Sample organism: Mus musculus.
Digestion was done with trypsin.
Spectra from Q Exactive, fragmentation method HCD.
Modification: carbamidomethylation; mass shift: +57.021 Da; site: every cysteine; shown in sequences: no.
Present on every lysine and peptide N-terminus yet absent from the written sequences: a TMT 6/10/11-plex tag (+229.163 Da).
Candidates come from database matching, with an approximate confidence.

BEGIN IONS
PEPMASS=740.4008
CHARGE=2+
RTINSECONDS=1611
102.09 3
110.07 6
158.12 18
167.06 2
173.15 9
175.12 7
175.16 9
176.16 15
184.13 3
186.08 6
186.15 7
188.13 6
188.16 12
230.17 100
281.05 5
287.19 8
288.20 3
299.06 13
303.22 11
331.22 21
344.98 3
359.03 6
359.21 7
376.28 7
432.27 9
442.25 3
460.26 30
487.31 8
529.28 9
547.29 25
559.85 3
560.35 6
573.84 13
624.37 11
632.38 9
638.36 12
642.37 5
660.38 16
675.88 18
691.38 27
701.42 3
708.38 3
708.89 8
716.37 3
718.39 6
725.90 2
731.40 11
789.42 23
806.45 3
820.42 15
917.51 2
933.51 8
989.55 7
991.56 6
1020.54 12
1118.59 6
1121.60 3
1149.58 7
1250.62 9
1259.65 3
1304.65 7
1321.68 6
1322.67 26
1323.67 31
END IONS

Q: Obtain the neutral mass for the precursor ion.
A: The m/z less the proton mass (1.00728), all multiplied by 2, is 1478.787 Da.

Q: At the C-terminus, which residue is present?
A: It is glutamate (E).

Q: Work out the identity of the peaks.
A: intact tag = 230.17, b2 = 460.26, y4 = 691.38, b3 = 547.29, b5 = 789.42, b1 = 331.22, b4 = 660.38, y5 = 820.42, b6(2+) = 573.84, b7(2+) = 638.36, y7 = 1020.54, precursor-H2O(2+) = 731.40, a1 = 303.22, a2 = 432.27, a4 = 632.38, b3-H2O = 529.28, y6 = 933.51, y8 = 1149.58, b4-H2O = 642.37, b2-H2O = 442.25

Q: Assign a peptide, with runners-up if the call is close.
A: TESIEKEGE [high]

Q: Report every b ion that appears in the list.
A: b1, b2, b3, b4, b5, b6 and b7.